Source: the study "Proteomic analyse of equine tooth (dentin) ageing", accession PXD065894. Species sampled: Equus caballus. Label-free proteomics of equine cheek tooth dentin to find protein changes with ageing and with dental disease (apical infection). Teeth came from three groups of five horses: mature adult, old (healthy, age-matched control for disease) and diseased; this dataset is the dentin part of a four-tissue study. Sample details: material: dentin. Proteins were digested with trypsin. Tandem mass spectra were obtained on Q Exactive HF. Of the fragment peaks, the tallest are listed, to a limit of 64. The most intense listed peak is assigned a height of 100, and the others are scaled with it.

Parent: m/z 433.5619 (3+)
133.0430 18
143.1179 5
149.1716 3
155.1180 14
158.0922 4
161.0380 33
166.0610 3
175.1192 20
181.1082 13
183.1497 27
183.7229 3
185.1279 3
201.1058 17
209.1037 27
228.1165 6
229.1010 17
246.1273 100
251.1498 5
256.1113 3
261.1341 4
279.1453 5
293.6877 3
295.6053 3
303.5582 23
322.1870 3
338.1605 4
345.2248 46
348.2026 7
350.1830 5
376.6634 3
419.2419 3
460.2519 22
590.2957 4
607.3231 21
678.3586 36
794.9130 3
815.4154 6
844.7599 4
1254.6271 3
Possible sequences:
1. C[Carbamidomethyl]IPIHAFN[Deamidated]GLR (prob. 0.99)
Modified residues: carbamidomethylation on C1 and deamidation on N8 | Chemical formula: C58H91N17O15S | Calculated mass: 1297.6601 Da | Mass error: +2.9 ppm | Explained intensity: 64% | Species: Equus caballus | Neutral mass: 1297.664 Da
Fragment ions:
133.0430 18 a(1)
143.1179 5 ?
149.1716 3 ?
155.1180 14 ?
158.0922 4 y(1)-NH3
161.0380 33 ?
166.0610 3 ?
175.1192 20 y(1)
181.1082 13 internal-HA-CO
183.1497 27 ?
183.7229 3 ?
185.1279 3 ?
201.1058 17 ?
209.1037 27 internal-HA
228.1165 6 ?
229.1010 17 ?
246.1273 100 a(2)
251.1498 5 internal-IH
256.1113 3 b(2)-H2O
261.1341 4 ?
279.1453 5 ?
293.6877 3 ?
295.6053 3 ?
303.5582 23 ?
322.1870 3 internal-IHA
338.1605 4 ?
345.2248 46 y(3)
348.2026 7 internal-PIH
350.1830 5 ?
376.6634 3 ?
419.2419 3 internal-PIHA
460.2519 22 y(4)
590.2957 4 y(5)-NH3
607.3231 21 y(5)
678.3586 36 y(6)
794.9130 3 ?
815.4154 6 y(7)
844.7599 4 ?
1254.6271 3 ?